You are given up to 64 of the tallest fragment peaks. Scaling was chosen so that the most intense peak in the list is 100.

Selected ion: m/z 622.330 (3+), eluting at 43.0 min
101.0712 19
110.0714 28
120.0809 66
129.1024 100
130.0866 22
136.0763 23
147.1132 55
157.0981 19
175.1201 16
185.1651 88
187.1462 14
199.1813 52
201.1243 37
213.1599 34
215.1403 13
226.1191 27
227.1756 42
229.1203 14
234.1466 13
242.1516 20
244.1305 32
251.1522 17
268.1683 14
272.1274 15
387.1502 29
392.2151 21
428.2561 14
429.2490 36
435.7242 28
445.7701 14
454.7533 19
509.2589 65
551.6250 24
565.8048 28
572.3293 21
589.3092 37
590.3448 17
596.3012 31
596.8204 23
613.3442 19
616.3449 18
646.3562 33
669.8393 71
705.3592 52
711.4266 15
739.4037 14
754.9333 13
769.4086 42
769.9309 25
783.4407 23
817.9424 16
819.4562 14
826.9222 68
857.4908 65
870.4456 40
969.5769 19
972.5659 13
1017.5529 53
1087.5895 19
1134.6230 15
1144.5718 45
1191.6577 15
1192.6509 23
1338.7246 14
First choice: VLDKAFGPELREEFSK
Estimated confidence: confident, 99%
Modified residues: none
Calculated mass: 1863.9731 Da
Share of listed intensity explained: 37%
From protein: 3 beta-hydroxysteroid dehydrogenase/Delta 5-->4-isomerase type 1 (HSD3B1, P14060)
Observed mass: 1863.968 Da
Stretches of unproven order: G7-E9, L10-F14
Assignments:
* 147.1132 = y1
* 234.1466 = y2
* 454.7533 = y7++
* 596.3012 = y10++
* 669.8393 = y11++
* 705.3592 = y12++
* 769.4086 = y13++
* 826.9222 = y14++
* 589.3092 = y15+++
* 213.1599 = b2
* 129.1024 = y1-H2O
* 130.0866 = y1-NH3
* 1338.7246 = b12-NH3
* 185.1651 = a2
* 120.0809 = F immonium

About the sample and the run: Sample species: Homo sapiens. The proteins had been digested by trypsin. MS/MS fragmentation: HCD.